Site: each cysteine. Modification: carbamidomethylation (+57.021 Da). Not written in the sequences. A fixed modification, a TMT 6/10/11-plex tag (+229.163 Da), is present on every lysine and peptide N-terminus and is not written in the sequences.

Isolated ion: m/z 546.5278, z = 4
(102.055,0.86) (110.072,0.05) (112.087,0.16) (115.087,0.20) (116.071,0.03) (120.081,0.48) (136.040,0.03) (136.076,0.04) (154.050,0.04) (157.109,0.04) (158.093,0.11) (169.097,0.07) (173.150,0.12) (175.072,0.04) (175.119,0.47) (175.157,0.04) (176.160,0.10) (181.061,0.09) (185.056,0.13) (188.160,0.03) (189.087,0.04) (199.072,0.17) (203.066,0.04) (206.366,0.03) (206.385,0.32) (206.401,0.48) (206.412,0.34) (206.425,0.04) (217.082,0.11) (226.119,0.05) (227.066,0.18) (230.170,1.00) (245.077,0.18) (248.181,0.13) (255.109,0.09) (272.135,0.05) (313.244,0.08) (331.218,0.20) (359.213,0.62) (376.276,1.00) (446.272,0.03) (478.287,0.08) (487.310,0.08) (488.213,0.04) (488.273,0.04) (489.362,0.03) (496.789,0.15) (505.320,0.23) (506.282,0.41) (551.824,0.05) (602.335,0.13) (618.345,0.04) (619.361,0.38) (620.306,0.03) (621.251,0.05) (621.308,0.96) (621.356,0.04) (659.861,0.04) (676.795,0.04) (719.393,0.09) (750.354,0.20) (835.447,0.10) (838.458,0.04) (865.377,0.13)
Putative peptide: EFDEDSEDRLVNEK - secure
Share of listed intensity explained: 69%; Cleavages seen: 10 of 13; Protein: Septin-9 (SEPTIN9, Q9UHD8); Neutral mass: 2182.082 Da; Residues whose order the peaks leave open: S6-E7, D8-R9, L10-V11
Assigned peaks:
376.276: y(1)
230.170: cleaved tag
621.308: b(3)
102.055: Imm-E
359.213: b(1)
120.081: Imm-F
506.282: b(2)
619.361: y(3)
505.320: y(2)
331.218: a(1)
750.354: b(4)
245.077: int(DE)
227.066: int(DE-H2O)
199.072: int(SE-H2O)
112.087: Imm-R-NH3
602.335: y(3)-NH3
185.056: int(DS-H2O)
865.377: b(5)
217.082: int(SE)
487.310: y(2)-H2O
478.287: a(2)
272.135: int(DR)
551.824: y(7) 2+
189.087: int(SE-CO)
488.273: b(2)-H2O
175.072: int(DS-CO)
659.861: y(9) 2+
203.066: int(DS)
488.213: int(SEDR)
676.795: b(9) 2+

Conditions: Biological source: Homo sapiens. The instrument in this experiment was Q Exactive.